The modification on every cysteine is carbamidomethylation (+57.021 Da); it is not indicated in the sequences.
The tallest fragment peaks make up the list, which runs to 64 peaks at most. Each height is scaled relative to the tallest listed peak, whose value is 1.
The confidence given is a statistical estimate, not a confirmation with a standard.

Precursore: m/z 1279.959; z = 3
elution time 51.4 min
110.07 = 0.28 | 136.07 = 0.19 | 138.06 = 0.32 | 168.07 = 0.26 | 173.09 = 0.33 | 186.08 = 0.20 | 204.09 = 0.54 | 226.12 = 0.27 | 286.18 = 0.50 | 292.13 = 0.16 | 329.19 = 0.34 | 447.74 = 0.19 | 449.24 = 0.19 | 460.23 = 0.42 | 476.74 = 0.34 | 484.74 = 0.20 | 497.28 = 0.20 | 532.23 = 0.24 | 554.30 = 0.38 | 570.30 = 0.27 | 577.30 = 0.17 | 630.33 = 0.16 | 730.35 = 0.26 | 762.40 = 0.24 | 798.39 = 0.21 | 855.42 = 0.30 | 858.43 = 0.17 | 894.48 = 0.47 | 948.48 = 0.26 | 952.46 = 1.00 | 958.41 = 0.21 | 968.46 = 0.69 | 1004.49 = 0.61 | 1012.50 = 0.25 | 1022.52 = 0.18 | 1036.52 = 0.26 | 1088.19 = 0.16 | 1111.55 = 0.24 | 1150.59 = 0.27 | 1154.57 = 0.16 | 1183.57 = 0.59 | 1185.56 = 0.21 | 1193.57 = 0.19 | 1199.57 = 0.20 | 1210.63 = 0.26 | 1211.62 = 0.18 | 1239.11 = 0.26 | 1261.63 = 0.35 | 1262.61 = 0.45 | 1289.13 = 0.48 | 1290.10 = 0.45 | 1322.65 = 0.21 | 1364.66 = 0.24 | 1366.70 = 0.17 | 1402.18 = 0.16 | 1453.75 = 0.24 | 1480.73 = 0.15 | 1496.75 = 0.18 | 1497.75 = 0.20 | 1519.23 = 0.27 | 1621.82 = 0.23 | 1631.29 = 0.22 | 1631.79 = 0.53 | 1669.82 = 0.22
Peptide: TAIYQPQPHPQPPPYGHCVTDSGVVYSVGMQWLK [90%]
Modified residues: only the fixed ones; Calculated mass: 3836.8443 Da; Bond coverage: 14 of 33; Protein's organism: Bos taurus; Neutral mass: 3836.855 Da; Order not shown by the fragments: T1-A2, P6-H9, P10-Q11, P12-Y15, G16-V19, T20-D21, G23-V24, S27-V28, G29-K34
Interpreted peaks:
110.07: imm H
136.07: imm Y
173.09: b2
286.18: b3
449.24: b4
460.23: int(PQPH)
577.30: b5
762.40: y6
858.43: b15^2+
948.48: y8
1036.52: b9
1111.55: y9
1210.63: y10
1261.63: b11
1289.13: y23^2+
1366.70: y12
1453.75: y13
1631.29: y29^2+
1631.79: y29^2+ M+1
1669.82: y15

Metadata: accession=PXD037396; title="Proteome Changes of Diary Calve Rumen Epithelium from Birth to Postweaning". In terms of species, the sample is from Bos taurus. Rumen epithelium ground in liquid nitrogen, lysed in urea buffer, reduced, alkylated, acetone precipitated, trypsin digested and C18 desalted. Label-free nanoLC-MS/MS on a C18 column with a Q Exactive HF, data-dependent top-40 HCD. Recorded for this sample: strain: Holstein; material: rumen epithelium. Peptides were produced with trypsin as the protease. Acquired on Q Exactive HF with HCD.